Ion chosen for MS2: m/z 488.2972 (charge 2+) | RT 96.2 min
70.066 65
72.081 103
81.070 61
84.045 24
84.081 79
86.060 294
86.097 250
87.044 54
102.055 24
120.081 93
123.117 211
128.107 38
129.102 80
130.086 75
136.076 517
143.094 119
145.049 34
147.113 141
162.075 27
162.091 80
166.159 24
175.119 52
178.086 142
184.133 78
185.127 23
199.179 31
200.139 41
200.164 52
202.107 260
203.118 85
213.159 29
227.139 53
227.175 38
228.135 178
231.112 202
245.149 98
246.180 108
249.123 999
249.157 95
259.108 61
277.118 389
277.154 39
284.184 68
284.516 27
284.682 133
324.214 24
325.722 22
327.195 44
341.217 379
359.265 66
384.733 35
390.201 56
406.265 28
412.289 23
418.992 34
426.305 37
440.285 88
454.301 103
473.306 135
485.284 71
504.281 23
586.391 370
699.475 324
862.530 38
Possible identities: {"[Acetyl]-AYILNLVK": "85%"}
Modifications: acetylation on the N-terminus
Theoretical neutral mass: 974.5801 Da
Mass error: -0.2 ppm
Matched intensity: 68%
Bond coverage: 7 of 7
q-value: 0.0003
Protein: T-complex protein 1 subunit delta (Cct4, P80315)
Location: 281-288
Observed mass: 974.580 Da
Residues whose order the peaks leave open: none
Annotated peaks:
72.081  immonium V
84.081  immonium K-NH3
86.060  a1
86.097  immonium L/I
129.102  y1-H2O
130.086  y1-NH3
136.076  immonium Y
147.113  y1
199.179  IL-CO internal
200.139  LN-CO internal
213.159  LV internal
227.175  IL internal
228.135  LN internal
246.180  y2
249.123  a2
249.157  YI-CO internal
259.108  b2-H2O
277.118  b2
277.154  YI internal
341.217  ILN internal
359.265  y3
390.201  b3
440.285  LNLV internal
454.301  ILNL internal
473.306  y4
504.281  YILN internal
586.391  y5
699.475  y6
862.530  y7

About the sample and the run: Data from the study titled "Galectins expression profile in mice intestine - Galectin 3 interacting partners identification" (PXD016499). Source organism: Mus musculus. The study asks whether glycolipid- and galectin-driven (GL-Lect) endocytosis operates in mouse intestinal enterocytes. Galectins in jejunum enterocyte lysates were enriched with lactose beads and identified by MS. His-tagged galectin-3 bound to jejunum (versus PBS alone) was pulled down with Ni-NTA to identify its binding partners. Sample conditions: strain: C57BL/6; material: jejunum enterocytes. The proteins had been digested by trypsin. Fragmentation = HCD.